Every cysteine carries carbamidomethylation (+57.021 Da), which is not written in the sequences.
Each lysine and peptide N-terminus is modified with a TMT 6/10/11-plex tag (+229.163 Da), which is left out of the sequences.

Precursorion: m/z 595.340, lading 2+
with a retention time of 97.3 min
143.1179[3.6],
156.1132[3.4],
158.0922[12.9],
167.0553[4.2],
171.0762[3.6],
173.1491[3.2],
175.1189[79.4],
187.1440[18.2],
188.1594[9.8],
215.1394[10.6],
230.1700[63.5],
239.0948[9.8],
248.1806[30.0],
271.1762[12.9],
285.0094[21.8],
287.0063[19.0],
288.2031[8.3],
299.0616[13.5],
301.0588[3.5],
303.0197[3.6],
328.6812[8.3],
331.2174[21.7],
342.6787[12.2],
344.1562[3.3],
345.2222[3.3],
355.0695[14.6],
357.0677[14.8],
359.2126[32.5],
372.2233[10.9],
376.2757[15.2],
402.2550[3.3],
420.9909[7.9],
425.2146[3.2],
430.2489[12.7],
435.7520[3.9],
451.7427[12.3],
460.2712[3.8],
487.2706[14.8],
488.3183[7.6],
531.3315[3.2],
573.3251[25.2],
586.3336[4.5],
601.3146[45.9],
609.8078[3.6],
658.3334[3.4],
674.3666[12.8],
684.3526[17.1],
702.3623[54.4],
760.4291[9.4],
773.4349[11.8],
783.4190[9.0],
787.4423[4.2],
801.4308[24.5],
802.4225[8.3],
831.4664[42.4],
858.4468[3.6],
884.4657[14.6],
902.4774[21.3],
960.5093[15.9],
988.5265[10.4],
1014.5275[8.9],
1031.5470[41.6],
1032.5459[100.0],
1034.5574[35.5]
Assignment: EAGNTVTLR
Match probability: 0.99
Not ruled out: -
Elemental formula: C47[13C]4H89N14[15N]O17 | Monoisotopic mass: 1188.6665 Da | Bonds covered: 8 of 8 | Protein's organism: Homo sapiens
Ion assignments:
- 158.0922: y1-NH3
- 175.1189: y1
- 187.1440: internal-TL-CO
- 215.1394: internal-TL
- 230.1700: intact tag
- 271.1762: y2-NH3
- 288.2031: y2
- 331.2174: a1
- 344.1562: internal-AGNT
- 359.2126: b1
- 372.2233: y3-NH3
- 402.2550: a2
- 430.2489: b2
- 487.2706: b3
- 488.3183: y4
- 586.3336: p-H2O++
- 601.3146: b4
- 674.3666: a5
- 684.3526: b5-H2O
- 702.3623: b5
- 760.4291: y7
- 773.4349: a6
- 783.4190: b6-H2O
- 801.4308: b6
- 831.4664: y8
- 884.4657: b7-H2O
- 902.4774: b7

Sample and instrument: The material is from Homo sapiens. Digested with trypsin. MS2 spectra: HCD, acquired on Q Exactive.